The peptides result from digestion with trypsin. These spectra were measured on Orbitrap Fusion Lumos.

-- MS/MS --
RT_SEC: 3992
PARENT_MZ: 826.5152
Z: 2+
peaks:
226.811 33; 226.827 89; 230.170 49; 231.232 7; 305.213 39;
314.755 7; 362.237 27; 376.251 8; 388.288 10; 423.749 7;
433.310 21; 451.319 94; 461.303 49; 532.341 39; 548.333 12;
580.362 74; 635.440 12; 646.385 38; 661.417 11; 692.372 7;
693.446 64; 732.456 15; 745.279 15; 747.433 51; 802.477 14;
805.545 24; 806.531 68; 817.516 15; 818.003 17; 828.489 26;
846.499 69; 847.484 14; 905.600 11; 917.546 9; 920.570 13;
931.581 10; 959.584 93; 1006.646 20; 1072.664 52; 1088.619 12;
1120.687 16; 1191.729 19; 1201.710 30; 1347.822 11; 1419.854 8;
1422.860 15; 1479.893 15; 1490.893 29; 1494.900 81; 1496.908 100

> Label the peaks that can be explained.
* 451.319 = y1 +K[TMTpro]
* 580.362 = y2 +E
* 693.446 = y3 +I
* 806.531 = y4 +L
* 905.600 = y5 +V
* 1006.646 = y6 +T
* 1120.687 = y7 +N
* 1191.729 = y8 +A
* 362.237 = b1 +[TMTpro]-G
* 461.303 = b2 +V
* 532.341 = b3 +A
* 646.385 = b4 +N
* 747.433 = b5 +T
* 846.499 = b6 +V
* 959.584 = b7 +L
* 1072.664 = b8 +I
* 1201.710 = b9 +E
* 828.489 = b6-H2O
* 433.310 = a2
* 817.516 = precursor-H2O++
* 818.003 = precursor-NH3++
* 305.213 = intact tag

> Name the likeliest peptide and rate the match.
[TMTpro]-GVANTVLIEK[TMTpro] (99%)

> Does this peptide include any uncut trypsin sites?
No site was missed.